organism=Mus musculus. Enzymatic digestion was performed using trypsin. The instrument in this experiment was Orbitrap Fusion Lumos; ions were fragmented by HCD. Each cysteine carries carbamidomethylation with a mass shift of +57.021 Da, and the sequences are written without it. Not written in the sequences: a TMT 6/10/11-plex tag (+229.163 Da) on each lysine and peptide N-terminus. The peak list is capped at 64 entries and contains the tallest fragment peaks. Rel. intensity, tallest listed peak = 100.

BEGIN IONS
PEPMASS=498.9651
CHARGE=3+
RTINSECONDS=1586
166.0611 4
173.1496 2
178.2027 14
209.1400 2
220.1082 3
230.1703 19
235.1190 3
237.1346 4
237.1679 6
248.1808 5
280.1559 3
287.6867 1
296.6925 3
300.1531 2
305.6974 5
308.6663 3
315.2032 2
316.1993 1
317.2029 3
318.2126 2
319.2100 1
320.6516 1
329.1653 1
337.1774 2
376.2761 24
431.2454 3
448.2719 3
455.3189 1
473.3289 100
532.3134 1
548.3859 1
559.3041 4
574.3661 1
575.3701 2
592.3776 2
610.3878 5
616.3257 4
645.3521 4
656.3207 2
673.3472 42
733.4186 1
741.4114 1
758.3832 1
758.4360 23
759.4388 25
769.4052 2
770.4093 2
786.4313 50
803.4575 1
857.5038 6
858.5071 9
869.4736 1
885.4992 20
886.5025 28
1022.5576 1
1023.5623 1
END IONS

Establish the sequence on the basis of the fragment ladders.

For the precursor at m/z 498.9651 in charge state 3+, the neutral mass is 1493.873 Da.

y series, C-terminal residue first, counted from water plus a proton (19.018):
y1 376.2761: +357.2583 = K(+229.16)
y2 473.3289: +97.0528 = P
y3 610.3878: +137.0589 = H
End of the y ladder to MH+: 884.49 = an unresolved gap

b series (read from the N-terminus; start 1.007, a proton):
b1 317.2029: +316.1956 = S with the terminal +229.16
b2 431.2454: +114.0425 = N
b3 559.3041: +128.0587 = Q
b4 616.3257: +57.0216 = G
b5 673.3472: +57.0215 = G
b6 786.4313: +113.0841 = L/I
b7 885.4992: +99.0679 = V
b8 1022.5576: +137.0584 = H
Gap between the last b ion and the whole peptide (MH+, less water): 454.31 = possibly K(+229.16) + P (order not shown)

Result: SNQGGLVHPK, 1493.872 Da (calculated). These steps cannot tell L from I.

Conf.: 0.99
Peak labels:
209.1400 int(VH-CO)
230.1703 intact tag
235.1190 int(HP)
237.1346 int(VH)
237.1679 y2++
305.6974 y3++
317.2029 b1
376.2761 y1
431.2454 b2
455.3189 y2-H2O
473.3289 y2
559.3041 b3
592.3776 y3-H2O
610.3878 y3
616.3257 b4
645.3521 a5
656.3207 b5-NH3
673.3472 b5
758.4360 a6
769.4052 b6-NH3
786.4313 b6
857.5038 a7
885.4992 b7
1022.5576 b8
1023.5623 b8 13C